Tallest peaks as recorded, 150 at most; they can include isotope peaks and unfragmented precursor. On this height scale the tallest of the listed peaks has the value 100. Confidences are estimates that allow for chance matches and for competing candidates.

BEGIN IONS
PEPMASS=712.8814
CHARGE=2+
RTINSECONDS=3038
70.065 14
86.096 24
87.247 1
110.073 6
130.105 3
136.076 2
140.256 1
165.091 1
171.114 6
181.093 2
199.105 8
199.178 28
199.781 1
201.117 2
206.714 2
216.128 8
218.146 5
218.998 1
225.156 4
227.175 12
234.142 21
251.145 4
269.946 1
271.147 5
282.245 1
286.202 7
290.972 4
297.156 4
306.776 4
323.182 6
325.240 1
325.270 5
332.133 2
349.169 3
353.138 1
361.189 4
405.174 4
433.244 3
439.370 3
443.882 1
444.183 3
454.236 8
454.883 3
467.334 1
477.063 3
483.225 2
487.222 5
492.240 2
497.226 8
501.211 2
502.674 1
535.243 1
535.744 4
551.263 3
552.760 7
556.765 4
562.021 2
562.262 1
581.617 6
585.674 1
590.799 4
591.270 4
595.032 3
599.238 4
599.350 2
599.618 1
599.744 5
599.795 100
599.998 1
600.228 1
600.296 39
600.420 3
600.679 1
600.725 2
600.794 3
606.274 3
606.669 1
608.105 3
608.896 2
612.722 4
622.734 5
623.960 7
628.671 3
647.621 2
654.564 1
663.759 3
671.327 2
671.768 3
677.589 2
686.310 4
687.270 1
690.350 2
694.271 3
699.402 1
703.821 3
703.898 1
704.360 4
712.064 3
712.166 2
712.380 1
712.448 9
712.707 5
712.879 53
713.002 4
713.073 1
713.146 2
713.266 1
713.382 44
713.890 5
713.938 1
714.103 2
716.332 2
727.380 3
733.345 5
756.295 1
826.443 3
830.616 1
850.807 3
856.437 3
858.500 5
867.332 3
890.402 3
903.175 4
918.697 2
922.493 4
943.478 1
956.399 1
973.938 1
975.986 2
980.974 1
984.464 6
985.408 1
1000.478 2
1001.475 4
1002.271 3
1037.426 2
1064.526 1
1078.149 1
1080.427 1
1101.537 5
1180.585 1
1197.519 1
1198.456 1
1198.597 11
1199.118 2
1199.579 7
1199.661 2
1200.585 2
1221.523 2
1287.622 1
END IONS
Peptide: LLPTGNMVLHDSK, high, 99%
Theoretical neutral mass: 1423.7493 Da
Precursor mass error: -0.8 ppm
Intensity explained: 48%
Protein match: Epidermis-specific secreted glycoprotein EP1 (L484_018656, W9SNF9)
Location: 144-156
Observed mass: 1423.748 Da
What each peak is: y11(2+) (599.795), precursor(2+) (712.879), y11(2+)+i (600.296), a2 (199.178), imm(L/I) (86.096), y2 (234.142), imm(P) (70.065), b2 (227.175), y11 (1198.597), internal PT (199.105), internal PT-28 (171.114), imm(H) (110.073), y10 (1101.537), y11-17(2+) (591.270), precursor-17(2+) (704.360), b9-17 (922.493), y11-18(2+) (590.799), y10(2+) (551.263), y3 (349.169), b7 (727.380), b8 (826.443), y9 (1000.478), y9-17(2+) (492.240), internal PTGNM (501.211), y11-18 (1180.585), y8 (943.478)

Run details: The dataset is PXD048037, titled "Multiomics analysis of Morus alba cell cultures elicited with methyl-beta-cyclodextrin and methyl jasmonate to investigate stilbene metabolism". The sample was taken from Morus alba. Proteins were cut into peptides with trypsin. Precursors were fragmented using CID; instrument: 6550 iFunnel Q-TOF LC/MS.